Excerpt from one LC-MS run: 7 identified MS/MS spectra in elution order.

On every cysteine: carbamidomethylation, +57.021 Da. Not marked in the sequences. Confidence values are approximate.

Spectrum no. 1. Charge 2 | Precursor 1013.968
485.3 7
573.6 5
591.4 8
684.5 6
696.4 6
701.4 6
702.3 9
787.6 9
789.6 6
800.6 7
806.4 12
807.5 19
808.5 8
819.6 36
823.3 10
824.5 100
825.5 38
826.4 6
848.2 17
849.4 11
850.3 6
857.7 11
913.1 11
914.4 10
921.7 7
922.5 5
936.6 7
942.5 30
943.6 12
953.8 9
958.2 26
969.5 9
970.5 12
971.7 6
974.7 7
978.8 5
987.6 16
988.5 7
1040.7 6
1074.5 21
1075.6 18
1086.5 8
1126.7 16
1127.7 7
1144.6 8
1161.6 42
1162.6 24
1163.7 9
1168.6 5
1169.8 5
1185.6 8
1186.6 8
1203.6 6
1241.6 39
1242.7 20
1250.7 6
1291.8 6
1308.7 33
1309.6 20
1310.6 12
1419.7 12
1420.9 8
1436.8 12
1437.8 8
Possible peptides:
- LAENYQFSSYPNQHNSK 0.99
Molecular formula: C89H127N25O30 | Protein match: DJ-1/PfpI domain-containing protein (mhp127, Q601S4) | Protein positions: 112-128 | Organism: Mesomycoplasma hyopneumoniae | Residues whose order the peaks leave open: L1-E3, P11-Q13, H14-K17
Assigned peaks:
485.3 7 = y_4
573.6 5 = none
591.4 8 = b_5
684.5 6 = none
696.4 6 = none
701.4 6 = b_6-H2O
702.3 9 = b_6-NH3
787.6 9 = none
789.6 6 = none
800.6 7 = y_13^2+
806.4 12 = y_7-H2O
807.5 19 = none
808.5 8 = none
819.6 36 = none
823.3 10 = none
824.5 100 = y_7
825.5 38 = y_7 iso1
826.4 6 = none
848.2 17 = none
849.4 11 = none
850.3 6 = none
857.7 11 = y_14^2+
913.1 11 = y_15-H2O^2+
914.4 10 = none
921.7 7 = none
922.5 5 = none
936.6 7 = b_8-NH3
942.5 30 = none
943.6 12 = none
953.8 9 = none
958.2 26 = none
969.5 9 = y_8-H2O
970.5 12 = y_8-NH3
971.7 6 = y_8-NH3 iso1
974.7 7 = none
978.8 5 = none
987.6 16 = y_8
988.5 7 = y_8 iso1
1040.7 6 = none
1074.5 21 = y_9
1075.6 18 = y_9 iso1
1086.5 8 = none
1126.7 16 = none
1127.7 7 = none
1144.6 8 = y_10-NH3
1161.6 42 = y_10
1162.6 24 = y_10 iso1
1163.7 9 = none
1168.6 5 = none
1169.8 5 = none
1185.6 8 = b_10-H2O
1186.6 8 = none
1203.6 6 = b_10
1241.6 39 = none
1242.7 20 = none
1250.7 6 = none
1291.8 6 = y_11-NH3
1308.7 33 = y_11
1309.6 20 = y_11 iso1
1310.6 12 = none
1419.7 12 = y_12-NH3
1420.9 8 = none
1436.8 12 = y_12
1437.8 8 = y_12 iso1

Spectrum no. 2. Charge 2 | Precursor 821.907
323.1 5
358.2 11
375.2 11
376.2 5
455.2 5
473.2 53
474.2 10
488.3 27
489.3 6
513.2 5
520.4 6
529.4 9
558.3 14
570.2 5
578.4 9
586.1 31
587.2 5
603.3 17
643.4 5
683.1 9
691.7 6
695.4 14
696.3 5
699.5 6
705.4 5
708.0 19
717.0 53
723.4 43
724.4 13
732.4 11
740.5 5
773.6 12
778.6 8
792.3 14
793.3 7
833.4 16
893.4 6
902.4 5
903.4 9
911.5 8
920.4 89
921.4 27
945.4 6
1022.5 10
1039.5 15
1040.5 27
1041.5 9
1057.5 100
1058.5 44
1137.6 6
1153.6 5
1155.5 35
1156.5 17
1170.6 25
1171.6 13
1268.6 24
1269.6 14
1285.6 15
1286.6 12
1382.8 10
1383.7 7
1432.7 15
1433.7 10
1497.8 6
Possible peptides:
- PIFDIHSTEDINNK 0.99
Molecular formula: C72H111N19O25 | Protein match: Thioredoxin (trxA, Q600Q8) | Protein positions: 2-15 | Organism: Mesomycoplasma hyopneumoniae | Residues whose order the peaks leave open: N13-K14
Assigned peaks:
323.1 5 = none
358.2 11 = b_3
375.2 11 = y_3
376.2 5 = none
455.2 5 = b_4-H2O
473.2 53 = b_4
474.2 10 = b_4 iso1
488.3 27 = y_4
489.3 6 = y_4 iso1
513.2 5 = none
520.4 6 = y_9-H2O^2+
529.4 9 = y_9^2+
558.3 14 = a_5
570.2 5 = none
578.4 9 = b_10^2+
586.1 31 = y_10^2+
587.2 5 = none
603.3 17 = y_5
643.4 5 = y_11^2+
683.1 9 = none
691.7 6 = none
695.4 14 = a_6
696.3 5 = none
699.5 6 = none
705.4 5 = b_6-H2O
708.0 19 = y_12-H2O^2+
717.0 53 = y_12^2+
723.4 43 = b_6
724.4 13 = b_6 iso1
732.4 11 = y_6
740.5 5 = none
773.6 12 = y_13^2+
778.6 8 = none
792.3 14 = b_7-H2O
793.3 7 = b_7-H2O iso1
833.4 16 = y_7
893.4 6 = b_8-H2O
902.4 5 = y_8-H2O
903.4 9 = y_8-NH3
911.5 8 = b_8
920.4 89 = y_8
921.4 27 = y_8 iso1
945.4 6 = none
1022.5 10 = b_9-H2O
1039.5 15 = y_9-H2O
1040.5 27 = b_9
1041.5 9 = b_9 iso1
1057.5 100 = y_9
1058.5 44 = y_9 iso1
1137.6 6 = b_10-H2O
1153.6 5 = y_10-NH3
1155.5 35 = b_10
1156.5 17 = b_10 iso1
1170.6 25 = y_10
1171.6 13 = y_10 iso1
1268.6 24 = b_11
1269.6 14 = b_11 iso1
1285.6 15 = y_11
1286.6 12 = y_11 iso1
1382.8 10 = b_12
1383.7 7 = b_12 iso1
1432.7 15 = y_12
1433.7 10 = y_12 iso1
1497.8 6 = none

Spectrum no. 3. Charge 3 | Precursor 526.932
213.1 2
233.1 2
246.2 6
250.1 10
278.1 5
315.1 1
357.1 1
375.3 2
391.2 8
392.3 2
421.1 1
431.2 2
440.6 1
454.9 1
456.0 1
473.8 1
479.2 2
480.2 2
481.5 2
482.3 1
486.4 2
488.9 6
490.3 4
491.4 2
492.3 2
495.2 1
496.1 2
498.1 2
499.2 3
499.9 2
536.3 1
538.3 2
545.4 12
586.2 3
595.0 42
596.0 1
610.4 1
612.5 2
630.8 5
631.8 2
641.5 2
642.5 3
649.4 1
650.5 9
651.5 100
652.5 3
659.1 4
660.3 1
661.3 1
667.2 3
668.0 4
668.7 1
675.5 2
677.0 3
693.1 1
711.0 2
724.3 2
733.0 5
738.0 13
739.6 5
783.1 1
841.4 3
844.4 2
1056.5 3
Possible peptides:
- NYLVLDHSEFDVK 0.99
Molecular formula: C72H107N17O23 | Protein match: PDxFFG protein (mhp165, Q601N7) | Protein positions: 1236-1248 | Organism: Mesomycoplasma hyopneumoniae | Residues whose order the peaks leave open: L5-H7, S8-D11, V12-K13
Assigned peaks:
213.1 2 = none
233.1 2 = none
246.2 6 = y_2
250.1 10 = a_2
278.1 5 = b_2
315.1 1 = none
357.1 1 = none
375.3 2 = none
391.2 8 = b_3
392.3 2 = b_3 iso1
421.1 1 = none
431.2 2 = none
440.6 1 = none
454.9 1 = none
456.0 1 = none
473.8 1 = none
479.2 2 = none
480.2 2 = none
481.5 2 = none
482.3 1 = none
486.4 2 = none
488.9 6 = none
490.3 4 = none
491.4 2 = none
492.3 2 = none
495.2 1 = none
496.1 2 = none
498.1 2 = none
499.2 3 = none
499.9 2 = none
536.3 1 = none
538.3 2 = none
545.4 12 = y_9^2+
586.2 3 = none
595.0 42 = y_10^2+
596.0 1 = none
610.4 1 = none
612.5 2 = none
630.8 5 = none
631.8 2 = none
641.5 2 = none
642.5 3 = none
649.4 1 = none
650.5 9 = none
651.5 100 = y_11^2+
652.5 3 = none
659.1 4 = none
660.3 1 = none
661.3 1 = none
667.2 3 = none
668.0 4 = none
668.7 1 = none
675.5 2 = none
677.0 3 = none
693.1 1 = none
711.0 2 = none
724.3 2 = y_6
733.0 5 = y_12^2+
738.0 13 = none
739.6 5 = none
783.1 1 = none
841.4 3 = none
844.4 2 = none
1056.5 3 = none

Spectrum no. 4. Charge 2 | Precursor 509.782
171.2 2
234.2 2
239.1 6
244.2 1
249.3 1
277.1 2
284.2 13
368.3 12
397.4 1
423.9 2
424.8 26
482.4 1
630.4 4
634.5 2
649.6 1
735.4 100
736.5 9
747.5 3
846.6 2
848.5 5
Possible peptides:
- GLIPNFETK 0.90
Molecular formula: C47H75N11O14 | Protein match: Lppt protein (mhp384, Q600S0) | Protein positions: 363-371 | Organism: Mesomycoplasma hyopneumoniae | Residues whose order the peaks leave open: G1-L2, P4-K9
Assigned peaks:
171.2 2 = b_2
234.2 2 = none
239.1 6 = none
244.2 1 = none
249.3 1 = none
277.1 2 = none
284.2 13 = b_3
368.3 12 = y_6^2+
397.4 1 = none
423.9 2 = none
424.8 26 = y_7^2+
482.4 1 = none
630.4 4 = none
634.5 2 = none
649.6 1 = none
735.4 100 = y_6
736.5 9 = y_6 iso1
747.5 3 = none
846.6 2 = none
848.5 5 = y_7

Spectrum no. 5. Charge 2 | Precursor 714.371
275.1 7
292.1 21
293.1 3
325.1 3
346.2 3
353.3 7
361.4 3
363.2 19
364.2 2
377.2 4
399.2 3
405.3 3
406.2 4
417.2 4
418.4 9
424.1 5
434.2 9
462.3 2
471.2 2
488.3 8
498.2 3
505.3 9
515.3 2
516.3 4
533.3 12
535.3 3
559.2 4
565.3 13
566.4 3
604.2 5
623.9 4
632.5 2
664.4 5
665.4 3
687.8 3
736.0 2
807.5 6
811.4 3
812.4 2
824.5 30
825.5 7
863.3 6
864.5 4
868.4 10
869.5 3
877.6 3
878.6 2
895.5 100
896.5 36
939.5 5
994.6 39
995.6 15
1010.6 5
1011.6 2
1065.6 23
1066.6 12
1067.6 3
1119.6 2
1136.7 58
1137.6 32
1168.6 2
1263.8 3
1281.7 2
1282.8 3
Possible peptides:
- YQAAVAQMFGTIK 0.99
Molecular formula: C65H102N16O18S | Residues whose order the peaks leave open: Y1-Q2, Q7-M8
Assigned peaks:
275.1 7 = b_2-NH3
292.1 21 = b_2
293.1 3 = none
325.1 3 = none
346.2 3 = b_3-NH3
353.3 7 = none
361.4 3 = y_3
363.2 19 = b_3
364.2 2 = b_3 iso1
377.2 4 = none
399.2 3 = none
405.3 3 = none
406.2 4 = a_4
417.2 4 = b_4-NH3
418.4 9 = y_4
424.1 5 = none
434.2 9 = b_4
462.3 2 = none
471.2 2 = none
488.3 8 = none
498.2 3 = none
505.3 9 = a_5
515.3 2 = b_5-H2O
516.3 4 = b_5-NH3
533.3 12 = b_5
535.3 3 = none
559.2 4 = none
565.3 13 = y_5
566.4 3 = y_5 iso1
604.2 5 = b_6
623.9 4 = none
632.5 2 = none
664.4 5 = none
665.4 3 = none
687.8 3 = none
736.0 2 = none
807.5 6 = y_7-NH3
811.4 3 = none
812.4 2 = none
824.5 30 = y_7
825.5 7 = y_7 iso1
863.3 6 = b_8
864.5 4 = b_8 iso1
868.4 10 = none
869.5 3 = none
877.6 3 = none
878.6 2 = none
895.5 100 = y_8
896.5 36 = y_8 iso1
939.5 5 = none
994.6 39 = y_9
995.6 15 = y_9 iso1
1010.6 5 = b_9
1011.6 2 = b_9 iso1
1065.6 23 = y_10
1066.6 12 = y_10 iso1
1067.6 3 = none
1119.6 2 = y_11-NH3
1136.7 58 = y_11
1137.6 32 = y_11 iso1
1168.6 2 = b_11
1263.8 3 = b_12-H2O
1281.7 2 = b_12
1282.8 3 = none

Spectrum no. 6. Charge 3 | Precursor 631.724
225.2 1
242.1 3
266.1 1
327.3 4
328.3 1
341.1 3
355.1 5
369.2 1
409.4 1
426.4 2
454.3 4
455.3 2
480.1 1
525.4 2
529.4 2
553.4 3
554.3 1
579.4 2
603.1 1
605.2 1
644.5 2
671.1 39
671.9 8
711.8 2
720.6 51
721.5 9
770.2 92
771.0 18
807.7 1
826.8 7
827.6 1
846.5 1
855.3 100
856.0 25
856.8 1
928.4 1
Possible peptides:
- AIGLVVPSLTGKLDGIAIR 0.90
Molecular formula: C86H153N23O24 | Protein match: Glyceraldehyde-3-phosphate dehydrogenase (gap, Q602B4) | Protein positions: 219-237 | Organism: Mesomycoplasma hyopneumoniae | Residues whose order the peaks leave open: A1-I2, P7-R19
Assigned peaks:
225.2 1 = none
242.1 3 = b_3
266.1 1 = none
327.3 4 = a_4
328.3 1 = none
341.1 3 = y_3-H2O
355.1 5 = b_4
369.2 1 = none
409.4 1 = none
426.4 2 = none
454.3 4 = b_5
455.3 2 = b_5 iso1
480.1 1 = none
525.4 2 = none
529.4 2 = none
553.4 3 = b_6
554.3 1 = b_6 iso1
579.4 2 = none
603.1 1 = none
605.2 1 = none
644.5 2 = none
671.1 39 = y_13^2+
671.9 8 = none
711.8 2 = none
720.6 51 = y_14^2+
721.5 9 = none
770.2 92 = y_15^2+
771.0 18 = none
807.7 1 = none
826.8 7 = y_16^2+
827.6 1 = none
846.5 1 = none
855.3 100 = y_17^2+
856.0 25 = none
856.8 1 = none
928.4 1 = none

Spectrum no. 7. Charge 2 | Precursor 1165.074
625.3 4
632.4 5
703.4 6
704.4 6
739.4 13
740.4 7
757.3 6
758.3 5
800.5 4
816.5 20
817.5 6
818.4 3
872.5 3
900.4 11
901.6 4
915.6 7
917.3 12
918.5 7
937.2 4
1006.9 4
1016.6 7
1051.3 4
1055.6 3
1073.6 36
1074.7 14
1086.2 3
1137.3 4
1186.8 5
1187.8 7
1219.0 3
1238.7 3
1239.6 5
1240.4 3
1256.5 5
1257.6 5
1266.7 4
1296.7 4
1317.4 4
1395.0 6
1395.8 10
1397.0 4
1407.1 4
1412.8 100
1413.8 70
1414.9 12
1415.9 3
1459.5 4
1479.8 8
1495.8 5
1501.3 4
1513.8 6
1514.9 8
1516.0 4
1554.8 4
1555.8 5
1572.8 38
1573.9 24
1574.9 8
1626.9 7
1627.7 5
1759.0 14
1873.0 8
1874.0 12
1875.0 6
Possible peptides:
- EVEVNWCPELGTVLANEELK 0.99
Molecular formula: C102H161N25O35S | Protein match: Leucine--tRNA ligase (leuS, Q5ZZP0) | Protein positions: 115-134 | Organism: Mesomycoplasma hyopneumoniae | Residues whose order the peaks leave open: E1-V4, P8-E9, N16-K20
Assigned peaks:
625.3 4 = none
632.4 5 = y_5
703.4 6 = y_6
704.4 6 = none
739.4 13 = b_6-H2O
740.4 7 = none
757.3 6 = b_6
758.3 5 = none
800.5 4 = none
816.5 20 = y_7
817.5 6 = y_7 iso1
818.4 3 = none
872.5 3 = none
900.4 11 = b_7-NH3
901.6 4 = b_7-NH3 iso1
915.6 7 = y_8
917.3 12 = b_7
918.5 7 = none
937.2 4 = y_16^2+
1006.9 4 = none
1016.6 7 = y_9
1051.3 4 = none
1055.6 3 = y_10-H2O
1073.6 36 = y_10
1074.7 14 = y_10 iso1
1086.2 3 = none
1137.3 4 = none
1186.8 5 = y_11
1187.8 7 = none
1219.0 3 = none
1238.7 3 = b_10-H2O
1239.6 5 = b_10-NH3
1240.4 3 = none
1256.5 5 = b_10
1257.6 5 = none
1266.7 4 = none
1296.7 4 = b_11-NH3
1317.4 4 = none
1395.0 6 = none
1395.8 10 = y_13-NH3
1397.0 4 = none
1407.1 4 = none
1412.8 100 = y_13
1413.8 70 = y_13 iso1
1414.9 12 = none
1415.9 3 = none
1459.5 4 = none
1479.8 8 = none
1495.8 5 = b_13-H2O
1501.3 4 = none
1513.8 6 = b_13
1514.9 8 = none
1516.0 4 = none
1554.8 4 = y_14-H2O
1555.8 5 = y_14-NH3
1572.8 38 = y_14
1573.9 24 = y_14 iso1
1574.9 8 = none
1626.9 7 = b_14
1627.7 5 = b_14 iso1
1759.0 14 = y_15
1873.0 8 = y_16
1874.0 12 = y_16 iso1
1875.0 6 = none

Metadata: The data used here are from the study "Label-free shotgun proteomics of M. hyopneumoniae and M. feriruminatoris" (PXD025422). Species listed for the study: Mesomycoplasma hyopneumoniae 232 and Mycoplasma feriruminatoris. Washed cell pellets lysed in urea or SDS (FASP) buffer, reduced, alkylated, digested with Lys-C then trypsin, C18 desalted; nanoLC C18 120 min gradient on LTQ-Orbitrap Velos Pro, positive DDA top-20 CID. The sample: strain: 232; material: cells; medium: Hayflick medium without glucose with 0.5% sodium pyruvate; time: 48 h growth. Protease for the digest: trypsin. MS/MS on LTQ Orbitrap Velos, fragmentation by CID. Fragment m/z values are accurate only to about 0.5.